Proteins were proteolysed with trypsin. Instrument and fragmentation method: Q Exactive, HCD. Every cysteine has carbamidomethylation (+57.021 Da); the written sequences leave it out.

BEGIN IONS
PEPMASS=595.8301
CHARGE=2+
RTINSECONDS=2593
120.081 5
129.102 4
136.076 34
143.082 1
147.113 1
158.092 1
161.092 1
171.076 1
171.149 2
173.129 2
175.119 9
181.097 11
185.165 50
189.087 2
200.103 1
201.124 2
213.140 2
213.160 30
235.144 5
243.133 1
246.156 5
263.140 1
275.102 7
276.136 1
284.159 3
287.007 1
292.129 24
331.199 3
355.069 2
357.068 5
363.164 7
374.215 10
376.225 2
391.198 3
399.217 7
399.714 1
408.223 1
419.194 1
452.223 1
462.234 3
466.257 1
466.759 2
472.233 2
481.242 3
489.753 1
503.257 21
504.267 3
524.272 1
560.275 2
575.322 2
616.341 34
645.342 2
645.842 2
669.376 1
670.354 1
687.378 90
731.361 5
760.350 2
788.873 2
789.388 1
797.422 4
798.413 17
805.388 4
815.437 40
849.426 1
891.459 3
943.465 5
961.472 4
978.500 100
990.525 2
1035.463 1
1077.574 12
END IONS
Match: IVYQALEQAR
Estimated confidence: almost certain, 99%
PTMs: none; Chemical formula: C53H87N15O16; Monoisotopic mass: 1189.6455 Da; Precursor mass error: +0.1 ppm; Explained intensity: 84%; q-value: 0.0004; Order taken from the database: none
Matched peaks: 978.50 = y(8), 687.38 = y(6), 185.17 = a(2), 815.44 = y(7), 136.08 = immonium Y, 616.34 = y(5), 213.16 = b(2), 292.13 = internal YQ, 503.26 = y(4), 798.41 = y(7)-NH3, 1077.57 = y(9), 374.22 = y(3), 175.12 = y(1), 363.16 = internal YQA, 399.22 = y(7)-H2O 2+, 235.14 = internal VY-CO, 246.16 = y(2), 961.47 = y(8)-NH3, 797.42 = y(7)-H2O, 391.20 = internal VYQ, 462.23 = internal VYQA, 481.24 = y(8)-NH3 2+, 575.32 = b(5), 376.23 = b(3), 670.35 = y(6)-NH3, 158.09 = y(1)-NH3, 489.75 = y(8) 2+, 408.22 = y(7) 2+, 200.10 = internal QA, 243.13 = internal LE, 263.14 = internal VY